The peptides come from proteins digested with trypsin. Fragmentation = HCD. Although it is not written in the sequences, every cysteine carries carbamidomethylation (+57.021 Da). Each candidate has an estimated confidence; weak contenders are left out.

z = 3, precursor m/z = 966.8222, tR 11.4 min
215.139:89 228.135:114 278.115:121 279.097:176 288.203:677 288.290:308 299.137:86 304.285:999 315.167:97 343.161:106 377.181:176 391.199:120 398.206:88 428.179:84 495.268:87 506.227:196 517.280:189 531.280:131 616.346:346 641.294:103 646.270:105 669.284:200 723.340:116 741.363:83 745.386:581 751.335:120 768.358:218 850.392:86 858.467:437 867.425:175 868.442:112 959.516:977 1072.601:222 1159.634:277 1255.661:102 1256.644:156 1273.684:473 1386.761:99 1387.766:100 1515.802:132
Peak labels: 288.203 (y_2) | 517.280 (y_4) | 616.346 (y_5) | 745.386 (y_6) | 858.467 (y_7) | 959.516 (y_8) | 1072.601 (y_9) | 1159.634 (y_10) | 1273.684 (y_11) | 1386.761 (y_12) | 1515.802 (y_13) | 279.097 (b_2) | 506.227 (b_4) | 669.284 (b_5) | 768.358 (b_6) | 867.425 (b_7) | 1255.661 (y_11-H2O) | 1256.644 (y_11-NH3) | 751.335 (b_6-NH3) | 850.392 (b_7-NH3) | 641.294 (a_5) | 215.139 (internal LT) | 228.135 (internal IN) | 278.115 (internal NY) | 315.167 (internal VSQ) | 343.161 (internal DIN) | 377.181 (internal NYV) | 391.199 (internal INY) | 1387.766 (y_12 iso1)
Match: YDINYVVSQTEAEINSLTIEVNDLR (prob. 99%)
Modifications: none | Formula: C126H200N32O46 | Mass error: +5.3 ppm | Residues whose order the peaks leave open: Y1-D2, I3-N4, S8-A12, N22-D23, L24-R25